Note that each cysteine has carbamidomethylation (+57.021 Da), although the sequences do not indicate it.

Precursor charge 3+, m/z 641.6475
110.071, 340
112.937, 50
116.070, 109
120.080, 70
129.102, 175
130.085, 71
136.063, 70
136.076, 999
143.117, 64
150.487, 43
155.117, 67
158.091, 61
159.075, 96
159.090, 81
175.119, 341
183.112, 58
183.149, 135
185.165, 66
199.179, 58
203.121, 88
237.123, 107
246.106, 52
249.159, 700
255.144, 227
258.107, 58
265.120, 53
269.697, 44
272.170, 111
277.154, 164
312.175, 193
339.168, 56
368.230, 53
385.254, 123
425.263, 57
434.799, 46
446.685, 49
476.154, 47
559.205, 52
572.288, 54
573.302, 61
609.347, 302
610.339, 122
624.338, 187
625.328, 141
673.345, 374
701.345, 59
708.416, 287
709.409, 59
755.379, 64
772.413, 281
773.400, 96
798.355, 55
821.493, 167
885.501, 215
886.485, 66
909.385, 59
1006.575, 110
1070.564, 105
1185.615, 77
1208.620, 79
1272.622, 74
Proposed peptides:
1. IYTGSESDGQIVTM[Oxidation]IHR	99%
Molecular formula: C81H131N23O29S
Error: +0.2 ppm
Explained intensity: 63%
Cleavages seen: 12 of 16
Order not fixed by the main ion series: I1-Y2, T3-S5, G9-Q10
Peaks accounted for:
110.071	immonium H
136.076	immonium Y
158.091	y1-NH3
159.075	int TG
175.119	y1
237.123	int YT-CO
249.159	a2
265.120	int YT
277.154	b2
312.175	y2
425.263	y3
572.288	y4
609.347	y5-CH4SO
673.345	y5
701.345	y12²⁺
708.416	y6-CH4SO
755.379	y6-NH3
772.413	y6
821.493	y7-CH4SO
885.501	y7
1006.575	y9-CH4SO
1070.564	y9
1185.615	y10
1272.622	y11

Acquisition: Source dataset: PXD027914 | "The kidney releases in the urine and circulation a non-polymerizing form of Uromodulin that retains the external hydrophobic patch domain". Origin (species): Homo sapiens. The study asks whether a non-polymerizing form of uromodulin that keeps the external hydrophobic patch (THP+EHP) exists in urine and serum. Uromodulin was immunoprecipitated from human urine (after removing polymerizing THP) or from serum and digested with trypsin or chymotrypsin to map its C terminus by LC-MS/MS with different fragmentation modes. Sample details: material: urine; method: Orbitrap Exploris 480, FAIMS 3 compensation voltages, 180 min gradient. The proteins underwent trypsin digestion. Fragmented using HCD.